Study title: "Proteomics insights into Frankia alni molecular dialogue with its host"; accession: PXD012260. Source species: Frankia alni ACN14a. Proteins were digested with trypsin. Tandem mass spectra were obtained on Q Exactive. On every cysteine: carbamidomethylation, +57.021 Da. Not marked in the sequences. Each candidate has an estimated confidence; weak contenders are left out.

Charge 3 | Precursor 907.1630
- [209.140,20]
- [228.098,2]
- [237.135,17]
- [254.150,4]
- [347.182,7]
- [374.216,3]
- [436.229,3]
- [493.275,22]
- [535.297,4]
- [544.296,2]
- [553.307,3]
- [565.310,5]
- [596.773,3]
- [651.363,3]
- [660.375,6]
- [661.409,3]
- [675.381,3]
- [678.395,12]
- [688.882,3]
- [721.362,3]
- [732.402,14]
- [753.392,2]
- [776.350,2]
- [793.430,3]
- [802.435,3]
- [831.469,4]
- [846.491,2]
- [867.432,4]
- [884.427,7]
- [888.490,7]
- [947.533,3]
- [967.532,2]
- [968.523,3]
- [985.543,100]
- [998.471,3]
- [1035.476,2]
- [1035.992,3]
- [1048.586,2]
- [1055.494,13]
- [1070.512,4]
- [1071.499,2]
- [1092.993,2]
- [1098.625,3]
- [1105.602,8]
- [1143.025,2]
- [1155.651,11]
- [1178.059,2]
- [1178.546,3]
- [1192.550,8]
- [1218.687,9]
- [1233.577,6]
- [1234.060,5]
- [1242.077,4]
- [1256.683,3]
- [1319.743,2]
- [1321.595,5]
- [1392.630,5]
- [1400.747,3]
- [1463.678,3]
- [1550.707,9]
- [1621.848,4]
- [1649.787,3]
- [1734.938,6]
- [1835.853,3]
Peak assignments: 374.22 -> y4, 675.38 -> y7, 732.40 -> y8, 831.47 -> y9, 888.49 -> y10, 985.54 -> y11, 493.28 -> y11++, 1098.63 -> y12, 1155.65 -> y13, 1400.75 -> y16, 565.31 -> b6, 678.40 -> b7, 846.49 -> b9, 947.53 -> b10, 1048.59 -> b11, 1105.60 -> b12, 553.31 -> b12++, 1218.69 -> b13, 1319.74 -> b14, 660.38 -> b14++, 688.88 -> b15++, 1621.85 -> b18, 1734.94 -> b19, 967.53 -> y11-H2O, 968.52 -> y11-NH3, 254.15 -> b3-H2O, 544.30 -> b12-H2O++, 651.36 -> b14-H2O++, 802.44 -> b18-H2O++
Top hit: ISAVGHLPATTGITGSTGIPGVGSTLGAAR (0.99)
Mass error: +0.3 ppm | Share of listed intensity explained: 59% | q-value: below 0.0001 | Protein: Permease component of branched-chain amino acid transport system (FRAAL1485, Q0RQN2) | Position in protein: 649-678 | Species: Frankia alni | Observed mass: 2718.467 Da
Another precursor seems to contribute: HVQAVDAYWVSAAEHGMNASTFTAR (3+, m/z 907.09): 237.14 -> b2, 436.23 -> b4, 535.30 -> b5, 721.36 -> b7, 753.39 -> y7, 867.43 -> y8, 884.43 -> b8, 998.47 -> y9, 1055.49 -> y10, 1070.51 -> b9, 1192.55 -> y11, 1321.60 -> y12, 1392.63 -> y13, 1463.68 -> y14, 1550.71 -> y15, 1835.85 -> y17